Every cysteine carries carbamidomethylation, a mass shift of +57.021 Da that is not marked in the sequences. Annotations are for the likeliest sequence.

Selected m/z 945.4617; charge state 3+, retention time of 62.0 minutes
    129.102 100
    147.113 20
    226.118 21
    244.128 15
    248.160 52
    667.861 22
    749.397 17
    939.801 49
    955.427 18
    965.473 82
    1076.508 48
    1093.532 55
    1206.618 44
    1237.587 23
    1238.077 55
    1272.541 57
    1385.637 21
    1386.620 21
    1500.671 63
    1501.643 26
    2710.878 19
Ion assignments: 147.11: y1 +K, 248.16: y2 +T, 749.40: y7, 965.47: y9 +TD, 1093.53: y10 +Q, 1206.62: y11 +L, 667.86: y12(2+) +K, 955.43: b9, 1272.54: b12 +TSE, 1385.64: b13 +I, 1500.67: b14 +D, 1237.59: b23(2+), 129.10: y1-H2O, 1076.51: y10-NH3, 939.80: p-NH3(3+), 226.12: int PQ, 244.13: int DK
Possible sequences:
1) TGDANRPQDTSEIDKLQTDVSSDITK, 90%
PTMs: none
Calculated monoisotopic mass: 2833.3577 Da
Mass error: +2.0 ppm
Bond coverage: 11 of 25
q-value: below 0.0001
Protein match: Methyltransferase PMT27 (A0A3Q7F9C1)
Organism: Solanum lycopersicum
Residues the ladder does not order: T1-D9, T10-E12, T18-D19, V20-D23

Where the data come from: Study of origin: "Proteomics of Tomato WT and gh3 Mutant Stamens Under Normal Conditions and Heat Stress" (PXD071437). The sample comes from Solanum lycopersicum. Recorded for this sample: strain: Micro-Tom; material: stamens from 10 mm floral buds. Protease for the digest: trypsin. The instrument was Q Exactive.